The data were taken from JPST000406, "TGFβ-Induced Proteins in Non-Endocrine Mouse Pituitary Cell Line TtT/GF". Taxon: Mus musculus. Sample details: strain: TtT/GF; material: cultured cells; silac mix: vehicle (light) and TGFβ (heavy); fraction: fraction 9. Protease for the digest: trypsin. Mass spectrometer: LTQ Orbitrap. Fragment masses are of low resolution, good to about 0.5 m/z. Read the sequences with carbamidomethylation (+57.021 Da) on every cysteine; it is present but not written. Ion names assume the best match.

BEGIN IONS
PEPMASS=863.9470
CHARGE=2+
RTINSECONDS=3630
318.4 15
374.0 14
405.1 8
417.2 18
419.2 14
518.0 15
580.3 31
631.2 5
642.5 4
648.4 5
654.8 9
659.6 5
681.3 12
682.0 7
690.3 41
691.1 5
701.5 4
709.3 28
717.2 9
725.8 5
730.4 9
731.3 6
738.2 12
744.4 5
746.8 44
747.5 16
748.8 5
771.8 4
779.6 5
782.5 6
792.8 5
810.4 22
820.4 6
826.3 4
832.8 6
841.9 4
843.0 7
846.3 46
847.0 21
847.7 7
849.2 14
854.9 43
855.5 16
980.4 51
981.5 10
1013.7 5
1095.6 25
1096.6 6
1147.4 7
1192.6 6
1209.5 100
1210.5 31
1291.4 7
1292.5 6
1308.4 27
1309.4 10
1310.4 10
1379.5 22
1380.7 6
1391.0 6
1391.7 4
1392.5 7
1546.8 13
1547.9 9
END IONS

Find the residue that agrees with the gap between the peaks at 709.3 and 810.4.
The difference is 101.1, which corresponds to threonine (T), residue mass 101.0.

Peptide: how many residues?
Number of residues: 15.

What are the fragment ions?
[(1209.5, "y10"), (980.4, "y8"), (746.8, "y13^2"), (854.9, "parent-18^2"), (690.3, "y12^2"), (580.3, "y4"), (1210.5, "y10+i"), (709.3, "y5"), (1308.4, "y11"), (1095.6, "y9"), (810.4, "y6"), (1379.5, "y12"), (417.2, "y3"), (318.4, "y2"), (518.0, "b5"), (419.2, "b4"), (1546.8, "b14"), (681.3, "y12-18^2"), (1310.4, "b12"), (1309.4, "y11+i"), (981.5, "y8+i"), (730.4, "b7-17"), (1547.9, "b14+i"), (654.8, "y11^2"), (1147.4, "b11"), (1192.6, "y10-17"), (1096.6, "y9+i"), (782.5, "y14^2"), (1391.7, "b13-18")]

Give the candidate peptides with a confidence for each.
YAIAVNDLGTEYVHR(+6.02) (prob. 99%)

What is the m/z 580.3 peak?
The m/z 580.3 peak is y4, meaning the last 4 residues (YVHR), charge 1+.

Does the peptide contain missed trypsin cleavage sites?
Missed cleavages: none.